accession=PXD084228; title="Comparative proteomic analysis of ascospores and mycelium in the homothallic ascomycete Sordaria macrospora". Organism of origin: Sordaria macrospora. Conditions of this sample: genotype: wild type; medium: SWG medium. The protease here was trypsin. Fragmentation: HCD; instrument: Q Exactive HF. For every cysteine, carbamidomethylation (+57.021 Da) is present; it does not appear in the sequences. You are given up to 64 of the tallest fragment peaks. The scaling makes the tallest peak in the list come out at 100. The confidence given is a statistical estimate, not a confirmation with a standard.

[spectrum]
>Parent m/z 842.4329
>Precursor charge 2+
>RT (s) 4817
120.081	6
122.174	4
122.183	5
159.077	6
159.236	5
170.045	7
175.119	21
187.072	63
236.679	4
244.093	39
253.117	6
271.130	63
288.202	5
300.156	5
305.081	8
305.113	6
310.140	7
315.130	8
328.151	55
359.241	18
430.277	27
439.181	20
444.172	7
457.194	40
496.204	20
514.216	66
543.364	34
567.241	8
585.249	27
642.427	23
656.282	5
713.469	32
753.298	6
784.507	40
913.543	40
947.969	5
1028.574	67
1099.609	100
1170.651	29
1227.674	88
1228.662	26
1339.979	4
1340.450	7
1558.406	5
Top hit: (+27.99)-ELGEGAADEAAVLAALR
How sure: good
Modified residues: formylation on the N-terminus
Elemental formula: C71H118N20O27
Theoretical neutral mass: 1682.8475 Da
Bond coverage: 15 of 16
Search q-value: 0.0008
Organism: Sordaria macrospora
Neutral mass: 1682.851 Da
Order not fixed by the main ion series: E1-L2
Ion assignments: 159.077 = int. GE-CO, 175.119 = y1, 187.072 = int. GE, 244.093 = int. GEG, 253.117 = b2-H2O, 271.130 = b2, 288.202 = y2, 300.156 = a3, 310.140 = b3-H2O, 315.130 = int. GEGA, 328.151 = b3, 359.241 = y3, 430.277 = y4, 439.181 = b4-H2O, 457.194 = b4, 496.204 = b5-H2O, 514.216 = b5, 543.364 = y5, 567.241 = b6-H2O, 585.249 = b6, 642.427 = y6, 656.282 = b7, 713.469 = y7, 753.298 = b8-H2O, 784.507 = y8, 913.543 = y9, 1028.574 = y10, 1099.609 = y11, 1170.651 = y12, 1227.674 = y13